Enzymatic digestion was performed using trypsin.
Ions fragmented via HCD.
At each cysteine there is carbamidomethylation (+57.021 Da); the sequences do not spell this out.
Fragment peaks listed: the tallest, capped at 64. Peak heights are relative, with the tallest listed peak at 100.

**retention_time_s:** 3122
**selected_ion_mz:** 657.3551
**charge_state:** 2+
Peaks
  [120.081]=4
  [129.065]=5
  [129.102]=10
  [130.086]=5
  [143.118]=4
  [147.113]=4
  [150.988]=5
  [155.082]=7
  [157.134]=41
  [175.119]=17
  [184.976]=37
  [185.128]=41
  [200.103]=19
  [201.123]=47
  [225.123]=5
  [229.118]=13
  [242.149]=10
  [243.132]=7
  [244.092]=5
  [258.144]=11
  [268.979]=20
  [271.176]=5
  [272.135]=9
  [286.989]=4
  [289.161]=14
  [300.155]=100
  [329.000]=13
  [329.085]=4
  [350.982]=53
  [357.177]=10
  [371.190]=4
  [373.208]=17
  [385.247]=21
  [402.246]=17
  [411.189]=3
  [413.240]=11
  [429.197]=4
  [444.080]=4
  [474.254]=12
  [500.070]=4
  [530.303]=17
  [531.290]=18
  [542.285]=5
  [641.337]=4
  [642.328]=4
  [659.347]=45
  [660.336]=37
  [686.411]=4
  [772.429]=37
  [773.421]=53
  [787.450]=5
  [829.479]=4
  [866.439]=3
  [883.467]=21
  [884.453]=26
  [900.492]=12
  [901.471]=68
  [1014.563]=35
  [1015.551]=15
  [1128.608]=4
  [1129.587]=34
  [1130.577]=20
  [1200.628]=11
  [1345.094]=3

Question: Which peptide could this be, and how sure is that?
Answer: LADIQ(deam)IEQLNR
Certainty: 0.98

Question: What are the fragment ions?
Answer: 300.16 b3, 901.47 y7, 201.12 int. DI-28, 659.35 y5, 157.13 a2, 185.13 b2, 772.43 y6, 1014.56 y8, 1129.59 y9, 884.45 y7-17, 883.47 y7-18, 385.25 a4, 175.12 y1, 402.25 y3, 530.30 y4, 289.16 y2, 229.12 int. DI, 413.24 b4, 1200.63 y10, 242.15 int. QL, 272.14 y2-17, 243.13 int. IQ(deam), 542.29 b5, 371.19 int. IEQ, 641.34 y5-18, 642.33 y5-17, 429.20 int. ADIQ(deam)

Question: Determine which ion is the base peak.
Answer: m/z 300.155 is labelled b3, which refers to the first 3 residues (LAD), charge 1+.

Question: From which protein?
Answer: Prefoldin subunit 1 (PFDN1, O60925), residues 29 to 39.

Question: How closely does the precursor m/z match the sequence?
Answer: The calculated m/z comes out at 657.3566, for an error of -2.3 ppm.